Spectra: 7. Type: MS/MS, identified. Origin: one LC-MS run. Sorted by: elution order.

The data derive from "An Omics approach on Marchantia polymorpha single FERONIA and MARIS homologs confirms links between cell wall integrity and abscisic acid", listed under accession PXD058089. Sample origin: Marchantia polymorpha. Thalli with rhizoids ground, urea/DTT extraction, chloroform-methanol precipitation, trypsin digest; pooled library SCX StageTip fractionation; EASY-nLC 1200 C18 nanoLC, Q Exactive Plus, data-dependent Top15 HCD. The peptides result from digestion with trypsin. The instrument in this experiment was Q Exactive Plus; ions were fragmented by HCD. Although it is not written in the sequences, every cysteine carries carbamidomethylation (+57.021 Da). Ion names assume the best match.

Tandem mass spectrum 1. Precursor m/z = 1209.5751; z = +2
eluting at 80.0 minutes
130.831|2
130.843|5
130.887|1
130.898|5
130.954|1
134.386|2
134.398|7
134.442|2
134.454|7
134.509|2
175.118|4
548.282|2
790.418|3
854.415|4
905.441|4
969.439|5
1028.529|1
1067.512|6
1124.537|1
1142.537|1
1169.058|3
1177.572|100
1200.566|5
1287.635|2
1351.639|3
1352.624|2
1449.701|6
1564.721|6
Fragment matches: 175.118 -> y1, 548.282 -> b4, 790.418 -> y7-CH4SO, 854.415 -> y7, 905.441 -> y8-CH4SO, 969.439 -> y8, 1067.512 -> b8, 1124.537 -> b9, 1177.572 -> prec-CH4SO++, 1200.566 -> prec-H2O++, 1287.635 -> y12-CH4SO, 1351.639 -> y12, 1449.701 -> b12, 1564.721 -> b13
Peptide candidates:
  YRVENLYEGPLDDM(+15.99)YANAIR | fairly confident, 90%
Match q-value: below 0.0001

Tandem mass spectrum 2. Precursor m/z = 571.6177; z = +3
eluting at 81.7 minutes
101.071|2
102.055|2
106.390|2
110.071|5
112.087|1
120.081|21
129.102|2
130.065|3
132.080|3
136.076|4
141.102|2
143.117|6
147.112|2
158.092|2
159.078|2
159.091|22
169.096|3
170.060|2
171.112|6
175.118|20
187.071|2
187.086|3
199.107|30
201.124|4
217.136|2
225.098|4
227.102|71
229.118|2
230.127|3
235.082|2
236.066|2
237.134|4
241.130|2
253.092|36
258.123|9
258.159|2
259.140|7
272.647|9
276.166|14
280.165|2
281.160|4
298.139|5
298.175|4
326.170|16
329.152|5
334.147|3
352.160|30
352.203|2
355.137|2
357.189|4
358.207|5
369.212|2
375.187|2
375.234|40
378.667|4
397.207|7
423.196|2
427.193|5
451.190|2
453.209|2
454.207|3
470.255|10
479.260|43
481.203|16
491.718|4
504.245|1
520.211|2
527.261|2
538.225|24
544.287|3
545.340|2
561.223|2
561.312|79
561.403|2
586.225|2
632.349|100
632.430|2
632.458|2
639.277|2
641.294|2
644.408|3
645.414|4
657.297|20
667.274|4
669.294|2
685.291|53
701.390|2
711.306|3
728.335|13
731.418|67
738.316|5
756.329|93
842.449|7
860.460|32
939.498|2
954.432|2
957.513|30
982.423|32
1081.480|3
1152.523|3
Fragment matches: 102.055 -> immonium E, 110.071 -> immonium H, 112.087 -> immonium R-NH3, 120.081 -> immonium F, 141.102 -> int(AP-CO), 143.117 -> int(VA-CO), 158.092 -> y1-NH3, 159.078 -> int(EG-CO), 159.091 -> immonium W, 169.096 -> int(AP), 171.112 -> int(VA), 175.118 -> y1, 187.071 -> int(EG), 199.107 -> int(PE-CO), 201.124 -> int(VT), 225.098 -> a2, 227.102 -> int(PE), 229.118 -> int(VE), 230.127 -> int(AW-CO), 235.082 -> b2-H2O, 237.134 -> int(HV), 253.092 -> b2, 258.123 -> int(AW), 259.140 -> y2-NH3, 272.647 -> y4-NH3++, 276.166 -> y2, 281.160 -> y4++, 298.139 -> int(APE), 326.170 -> int(PEV), 334.147 -> b3-H2O, 352.160 -> b3, 357.189 -> int(VAW), 358.207 -> y3-NH3, 375.234 -> y3, 378.667 -> b7++, 397.207 -> int(APEV), 423.196 -> int(HVEG), 427.193 -> b8++, 453.209 -> a4, 470.255 -> y8-H2O++, 479.260 -> y8++, 481.203 -> b4, 491.718 -> b9++, 520.211 -> b5-H2O, 538.225 -> b5, 544.287 -> y4-NH3, 561.312 -> y4, 632.349 -> y5, 657.297 -> a6, 685.291 -> b6, 728.335 -> a7, 731.418 -> y6, 738.316 -> b7-H2O, 756.329 -> b7, 842.449 -> y7-H2O, 860.460 -> y7, 939.498 -> y8-H2O, 954.432 -> a9, 957.513 -> y8, 982.423 -> b9, 1152.523 -> b11
Peptide candidates:
  DHVEGFAPEVAWVTR | confident, 99%
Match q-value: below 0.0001

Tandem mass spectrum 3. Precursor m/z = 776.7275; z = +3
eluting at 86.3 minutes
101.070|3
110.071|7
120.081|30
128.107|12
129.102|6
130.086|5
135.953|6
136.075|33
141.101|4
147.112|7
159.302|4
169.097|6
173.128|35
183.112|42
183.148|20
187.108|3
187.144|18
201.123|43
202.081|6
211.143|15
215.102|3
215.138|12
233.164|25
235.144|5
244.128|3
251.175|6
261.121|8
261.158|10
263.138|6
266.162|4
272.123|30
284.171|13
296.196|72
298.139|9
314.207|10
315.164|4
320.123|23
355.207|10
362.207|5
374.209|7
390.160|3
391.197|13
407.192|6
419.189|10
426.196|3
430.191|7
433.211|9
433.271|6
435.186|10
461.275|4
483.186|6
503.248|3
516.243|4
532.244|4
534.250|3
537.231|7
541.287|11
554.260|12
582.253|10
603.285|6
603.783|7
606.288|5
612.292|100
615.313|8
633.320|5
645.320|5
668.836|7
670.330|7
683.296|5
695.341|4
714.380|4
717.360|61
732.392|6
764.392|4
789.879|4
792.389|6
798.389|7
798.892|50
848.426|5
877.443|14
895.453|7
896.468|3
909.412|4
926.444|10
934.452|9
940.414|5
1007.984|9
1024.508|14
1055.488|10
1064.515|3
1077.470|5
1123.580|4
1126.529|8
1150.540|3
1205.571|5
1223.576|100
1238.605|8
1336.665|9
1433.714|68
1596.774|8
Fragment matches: 101.070 -> immonium Q, 110.071 -> immonium H, 120.081 -> immonium F, 129.102 -> y1-H2O, 130.086 -> y1-NH3, 136.075 -> immonium Y, 141.101 -> int(PA-CO), 147.112 -> y1, 169.097 -> int(PA), 173.128 -> a2, 183.112 -> b2-H2O, 183.148 -> int(PL-CO), 187.108 -> int(DV-CO), 187.144 -> int(TL-CO), 201.123 -> b2, 211.143 -> int(PL), 215.102 -> int(DV), 215.138 -> int(TL), 233.164 -> int(LF-CO), 235.144 -> int(VY-CO), 261.121 -> int(YP), 261.158 -> int(LF), 263.138 -> int(VY), 266.162 -> y2-H2O, 272.123 -> int(GDV), 284.171 -> y2, 296.196 -> b3-H2O, 298.139 -> int(PAE), 314.207 -> b3, 320.123 -> int(FGD), 355.207 -> y3, 362.207 -> int(TLF), 374.209 -> int(YPL), 419.189 -> int(FGDV), 426.196 -> int(PAEQ), 435.186 -> int(GDVY), 461.275 -> b4, 541.287 -> y4, 603.285 -> y10-H2O++, 603.783 -> y10-NH3++, 612.292 -> y10++, 615.313 -> b6-H2O, 633.320 -> b6, 668.836 -> y11++, 670.330 -> y5, 683.296 -> int(PAEQQE), 714.380 -> b7-H2O, 717.360 -> y12++, 732.392 -> b7, 789.879 -> y13-H2O++, 798.389 -> y6, 798.892 -> y13++, 848.426 -> y14++, 877.443 -> b8-H2O, 895.453 -> b8, 909.412 -> y7-NH3, 926.444 -> y7, 934.452 -> y16++, 1007.984 -> y17++, 1055.488 -> y8, 1126.529 -> y9, 1205.571 -> y10-H2O, 1223.576 -> y10, 1336.665 -> y11, 1433.714 -> y12, 1596.774 -> y13
Peptide candidates:
  VTLFGDVYPLPAEQQEWAHK | confident, 99%
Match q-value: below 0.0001

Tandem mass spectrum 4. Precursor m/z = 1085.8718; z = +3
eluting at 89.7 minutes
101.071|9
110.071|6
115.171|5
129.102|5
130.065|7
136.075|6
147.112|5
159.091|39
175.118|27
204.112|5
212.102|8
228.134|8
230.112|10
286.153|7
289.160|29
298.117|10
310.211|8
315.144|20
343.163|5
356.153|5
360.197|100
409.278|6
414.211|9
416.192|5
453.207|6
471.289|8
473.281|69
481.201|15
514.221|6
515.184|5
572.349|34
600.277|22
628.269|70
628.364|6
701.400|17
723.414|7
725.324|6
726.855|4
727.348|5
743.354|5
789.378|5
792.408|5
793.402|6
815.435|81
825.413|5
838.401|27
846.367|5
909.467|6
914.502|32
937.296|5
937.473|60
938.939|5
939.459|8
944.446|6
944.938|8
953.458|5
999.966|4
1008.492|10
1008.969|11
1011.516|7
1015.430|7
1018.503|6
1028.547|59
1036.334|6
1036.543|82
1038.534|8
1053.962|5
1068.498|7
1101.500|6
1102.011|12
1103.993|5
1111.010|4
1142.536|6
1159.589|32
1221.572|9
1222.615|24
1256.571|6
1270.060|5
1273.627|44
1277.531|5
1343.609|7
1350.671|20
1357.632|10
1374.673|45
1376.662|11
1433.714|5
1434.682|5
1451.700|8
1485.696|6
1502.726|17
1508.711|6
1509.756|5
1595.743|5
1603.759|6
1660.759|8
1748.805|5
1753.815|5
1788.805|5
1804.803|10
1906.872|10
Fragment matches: 101.071 -> immonium Q, 110.071 -> immonium H, 159.091 -> immonium W, 175.118 -> y1, 212.102 -> int(QT-H2O), 230.112 -> int(QT), 286.153 -> int(VW), 289.160 -> y2, 310.211 -> int(PLV), 315.144 -> int(WQ), 360.197 -> y3, 409.278 -> int(PLVV), 414.211 -> int(VWQ), 416.192 -> int(WQT), 453.207 -> a4, 473.281 -> y4, 481.201 -> b4, 515.184 -> int(DDHF), 572.349 -> y5, 600.277 -> a5, 628.269 -> b5, 723.414 -> int(PLVVWQ), 725.324 -> b6, 743.354 -> y13-NH3++, 815.435 -> y7, 838.401 -> b7, 914.502 -> y8, 937.473 -> b8, 944.446 -> y18-H2O++, 944.938 -> y18-NH3++, 953.458 -> y18++, 1008.969 -> y19-NH3++, 1011.516 -> y9-NH3, 1028.547 -> y9, 1036.543 -> b9, 1102.011 -> y20-NH3++, 1159.589 -> y10, 1222.615 -> b10, 1273.627 -> y11, 1350.671 -> b11, 1374.673 -> y12, 1433.714 -> b12-H2O, 1485.696 -> y13-NH3, 1502.726 -> y13
Peptide candidates:
  LDDHFPLVVWQTGSGTQTNMNVNEVIANR | confident, 99%
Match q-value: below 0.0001

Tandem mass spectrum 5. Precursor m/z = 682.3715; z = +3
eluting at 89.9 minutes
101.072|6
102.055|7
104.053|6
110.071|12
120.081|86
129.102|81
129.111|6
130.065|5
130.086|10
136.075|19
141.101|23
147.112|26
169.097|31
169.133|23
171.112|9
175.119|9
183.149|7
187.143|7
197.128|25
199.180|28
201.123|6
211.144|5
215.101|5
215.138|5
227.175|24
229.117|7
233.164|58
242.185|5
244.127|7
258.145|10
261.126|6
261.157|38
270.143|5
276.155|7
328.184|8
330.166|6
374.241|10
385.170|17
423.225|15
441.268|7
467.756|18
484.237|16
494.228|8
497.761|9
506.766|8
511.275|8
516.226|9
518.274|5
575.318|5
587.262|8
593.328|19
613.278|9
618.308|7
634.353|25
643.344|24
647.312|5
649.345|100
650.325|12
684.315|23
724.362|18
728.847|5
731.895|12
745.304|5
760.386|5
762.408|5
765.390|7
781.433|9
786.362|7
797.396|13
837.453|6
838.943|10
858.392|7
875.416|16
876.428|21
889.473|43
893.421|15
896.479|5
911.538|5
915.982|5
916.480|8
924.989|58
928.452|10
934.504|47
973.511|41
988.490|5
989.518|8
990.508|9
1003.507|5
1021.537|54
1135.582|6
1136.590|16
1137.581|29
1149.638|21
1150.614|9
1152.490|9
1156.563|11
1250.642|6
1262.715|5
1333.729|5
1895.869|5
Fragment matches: 102.055 -> immonium E, 104.053 -> immonium M, 120.081 -> immonium F, 129.102 -> y1-H2O, 130.086 -> y1-NH3, 147.112 -> y1, 169.133 -> a2, 197.128 -> b2, 258.145 -> y2-H2O, 270.143 -> int(PAT), 276.155 -> y2, 385.170 -> int(PATD), 423.225 -> y3, 467.756 -> y8++, 484.237 -> b5, 511.275 -> y9++, 575.318 -> y10++, 593.328 -> y5, 613.278 -> int(PATDVE), 649.345 -> y18+++, 724.362 -> y6, 731.895 -> y13++, 781.433 -> y14++, 837.453 -> y7, 838.943 -> y15++, 889.473 -> y16++, 896.479 -> b9, 915.982 -> y17-H2O++, 916.480 -> y17-H2O++ 13C, 924.989 -> y17++, 934.504 -> y8, 973.511 -> y18++, 1021.537 -> y9, 1149.638 -> y10, 1262.715 -> y11
Peptide candidates:
  VPATDVEALKSPLMGLFEK | confident, 99%
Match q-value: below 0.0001

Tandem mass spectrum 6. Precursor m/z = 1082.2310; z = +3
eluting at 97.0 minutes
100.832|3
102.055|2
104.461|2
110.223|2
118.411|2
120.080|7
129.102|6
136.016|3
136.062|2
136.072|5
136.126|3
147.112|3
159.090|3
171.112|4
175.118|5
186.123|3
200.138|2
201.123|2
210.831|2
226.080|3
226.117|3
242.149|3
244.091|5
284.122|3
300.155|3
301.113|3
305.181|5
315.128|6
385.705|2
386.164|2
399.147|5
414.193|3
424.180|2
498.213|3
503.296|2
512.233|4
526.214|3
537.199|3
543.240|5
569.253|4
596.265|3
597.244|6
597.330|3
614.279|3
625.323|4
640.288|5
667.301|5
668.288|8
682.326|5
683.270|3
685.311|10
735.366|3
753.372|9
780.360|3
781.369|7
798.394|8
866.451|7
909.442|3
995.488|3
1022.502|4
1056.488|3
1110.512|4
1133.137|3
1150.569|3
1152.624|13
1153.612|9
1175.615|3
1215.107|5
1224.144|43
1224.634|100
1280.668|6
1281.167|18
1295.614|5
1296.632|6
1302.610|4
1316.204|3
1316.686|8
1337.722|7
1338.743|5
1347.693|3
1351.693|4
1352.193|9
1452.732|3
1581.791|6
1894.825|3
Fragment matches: 102.055 -> immonium E, 120.080 -> immonium F, 129.102 -> y1-H2O, 147.112 -> y1, 171.112 -> b2, 186.123 -> y2-H2O, 201.123 -> y4-NH3++, 284.122 -> int(PGE), 300.155 -> b3, 301.113 -> int(GEN), 305.181 -> y3, 315.128 -> int(NEA), 386.164 -> int(NEAA), 399.147 -> int(PGED), 414.193 -> b4, 512.233 -> int(PGEDL), 526.214 -> b5-NH3, 543.240 -> b5, 596.265 -> b6-H2O, 597.244 -> b6-NH3, 614.279 -> b6, 667.301 -> b7-H2O, 668.288 -> b7-NH3, 685.311 -> b7, 735.366 -> int(PLTFEF), 781.369 -> b8-NH3, 798.394 -> b8, 1152.624 -> y10, 1175.615 -> y21++, 1215.107 -> y22-H2O++, 1224.144 -> y22++, 1280.668 -> y23++, 1281.167 -> y23++ 13C, 1316.204 -> y24++, 1337.722 -> y12, 1351.693 -> y25++, 1352.193 -> y25++ 13C, 1581.791 -> y14
Peptide candidates:
  LGENEAALPGEDLLQIEDGKPLTFEFLTGK | fairly confident, 90%
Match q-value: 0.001

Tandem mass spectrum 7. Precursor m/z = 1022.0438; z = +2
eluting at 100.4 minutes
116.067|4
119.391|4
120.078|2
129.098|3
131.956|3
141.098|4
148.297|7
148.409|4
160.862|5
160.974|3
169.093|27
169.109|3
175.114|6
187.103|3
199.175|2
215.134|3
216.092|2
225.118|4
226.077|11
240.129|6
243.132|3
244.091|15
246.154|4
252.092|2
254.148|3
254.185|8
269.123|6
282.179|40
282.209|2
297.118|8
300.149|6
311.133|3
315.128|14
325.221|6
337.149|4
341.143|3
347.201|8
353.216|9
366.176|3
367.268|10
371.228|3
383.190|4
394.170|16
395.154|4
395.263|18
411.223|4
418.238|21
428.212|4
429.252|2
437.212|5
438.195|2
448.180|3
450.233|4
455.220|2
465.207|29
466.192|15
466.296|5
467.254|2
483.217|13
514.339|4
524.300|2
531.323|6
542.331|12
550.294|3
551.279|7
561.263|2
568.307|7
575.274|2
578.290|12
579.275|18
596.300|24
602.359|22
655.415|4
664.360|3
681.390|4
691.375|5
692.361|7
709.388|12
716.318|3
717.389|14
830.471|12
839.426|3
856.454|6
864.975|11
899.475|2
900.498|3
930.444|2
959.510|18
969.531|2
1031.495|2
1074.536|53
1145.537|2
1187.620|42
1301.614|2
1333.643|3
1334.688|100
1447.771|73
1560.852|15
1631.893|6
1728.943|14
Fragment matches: 244.091 -> b2, 246.154 -> y2, 282.179 -> int(PAI), 297.118 -> b3-H2O, 315.128 -> b3, 347.201 -> y3, 353.216 -> int(APAI), 394.170 -> b4-H2O, 395.154 -> b4-NH3, 395.263 -> int(PAII), 418.238 -> y4, 455.220 -> a5, 465.207 -> b5-H2O, 466.192 -> b5-NH3, 483.217 -> b5, 531.323 -> y5, 542.331 -> int(PAIIF), 568.307 -> a6, 578.290 -> b6-H2O, 579.275 -> b6-NH3, 596.300 -> b6, 602.359 -> y6, 655.415 -> int(PAIIFI), 681.390 -> a7, 691.375 -> b7-H2O, 692.361 -> b7-NH3, 709.388 -> b7, 717.389 -> y7, 830.471 -> y8, 839.426 -> b8-NH3, 856.454 -> b8, 864.975 -> y16++, 900.498 -> y17++, 959.510 -> y9, 969.531 -> b9, 1074.536 -> y10, 1187.620 -> y11, 1334.688 -> y12, 1447.771 -> y13, 1560.852 -> y14, 1631.893 -> y15, 1728.943 -> y16
Peptide candidates:
  ENAPAIIFIDEIDAIATAR | confident, 99%
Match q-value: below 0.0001
Apparently also in the isolation window: ELGVPIVM(+15.99)HDYLTGGFTANTTLAFYCR/3 at m/z 1021.50, with 243.132 -> b2, 716.318 -> y5, 930.444 -> y7, 1031.495 -> y8, 1145.537 -> y9